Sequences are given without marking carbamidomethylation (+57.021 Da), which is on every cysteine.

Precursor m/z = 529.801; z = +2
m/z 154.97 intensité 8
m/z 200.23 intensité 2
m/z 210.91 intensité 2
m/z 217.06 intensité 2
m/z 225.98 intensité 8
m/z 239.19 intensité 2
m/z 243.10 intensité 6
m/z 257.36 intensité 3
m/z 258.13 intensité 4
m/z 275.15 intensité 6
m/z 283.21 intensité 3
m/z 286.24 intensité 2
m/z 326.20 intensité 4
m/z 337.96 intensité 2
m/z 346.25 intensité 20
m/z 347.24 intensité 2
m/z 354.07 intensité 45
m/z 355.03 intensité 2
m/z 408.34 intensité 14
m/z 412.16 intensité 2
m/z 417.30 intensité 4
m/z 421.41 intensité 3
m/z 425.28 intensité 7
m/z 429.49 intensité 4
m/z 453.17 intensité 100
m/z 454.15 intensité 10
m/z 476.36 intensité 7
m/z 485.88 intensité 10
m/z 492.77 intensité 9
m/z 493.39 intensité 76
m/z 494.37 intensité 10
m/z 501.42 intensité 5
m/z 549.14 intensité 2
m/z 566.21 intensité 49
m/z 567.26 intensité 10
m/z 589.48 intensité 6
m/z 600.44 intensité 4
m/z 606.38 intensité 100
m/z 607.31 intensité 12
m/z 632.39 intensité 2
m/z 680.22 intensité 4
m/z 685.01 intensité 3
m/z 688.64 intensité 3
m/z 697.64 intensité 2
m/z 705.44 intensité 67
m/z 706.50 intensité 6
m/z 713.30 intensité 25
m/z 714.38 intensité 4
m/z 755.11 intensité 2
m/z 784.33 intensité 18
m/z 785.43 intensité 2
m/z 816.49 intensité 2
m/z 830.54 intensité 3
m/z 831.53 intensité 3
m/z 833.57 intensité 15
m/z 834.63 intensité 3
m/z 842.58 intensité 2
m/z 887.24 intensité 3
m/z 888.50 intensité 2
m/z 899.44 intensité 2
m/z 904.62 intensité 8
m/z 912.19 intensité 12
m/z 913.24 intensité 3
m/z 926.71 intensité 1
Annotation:
m/z 275.15: y2+ +QK
m/z 346.25: y3+ +A
m/z 493.39: y4+ +F
m/z 606.38: y5+ +I
m/z 705.44: y6+ +V
m/z 833.57: y7+ +Q
m/z 417.30: y7++
m/z 904.62: y8+ +A
m/z 154.97: b2+ +[Delta:H(2)C(2)]-AG
m/z 225.98: b3+ +A
m/z 354.07: b4+ +Q
m/z 453.17: b5+ +V
m/z 566.21: b6+ +I
m/z 713.30: b7+ +F
m/z 784.33: b8+ +A
m/z 912.19: b9+ +Q
m/z 258.13: y2-NH3+
m/z 816.49: y7-NH3+
m/z 549.14: b6-NH3+
m/z 326.20: a4+
m/z 355.03: b4+ iso1
m/z 454.15: b5+ iso1
m/z 494.37: y4+ iso1
m/z 567.26: b6+ iso1
m/z 607.31: y5+ iso1
m/z 706.50: y6+ iso1
m/z 714.38: b7+ iso1
m/z 785.43: b8+ iso1
m/z 834.63: y7+ iso1
m/z 913.24: b9+ iso1
Best candidate: [Delta:H(2)C(2)]-AGAQVIFAQK (prob. 0.90)
Modifications: an acetaldehyde adduct on the N-terminus
From protein: Ribonuclease J2 (rnjB, O31760)
Position in protein: 352-361
Protein's organism: Bacillus subtilis
Observed mass: 1057.587 Da
Stretches of unproven order: A1-G2

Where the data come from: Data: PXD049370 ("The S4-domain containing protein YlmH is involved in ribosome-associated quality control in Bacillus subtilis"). Species: Bacillus subtilis subsp. subtilis str. 168. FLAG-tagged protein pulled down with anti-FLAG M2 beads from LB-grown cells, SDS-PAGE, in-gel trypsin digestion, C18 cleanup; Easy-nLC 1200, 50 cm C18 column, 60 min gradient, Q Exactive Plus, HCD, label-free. Protease: trypsin. The experiment used Q Exactive Plus as its mass spectrometer. Fragment m/z values are accurate only to about 0.5.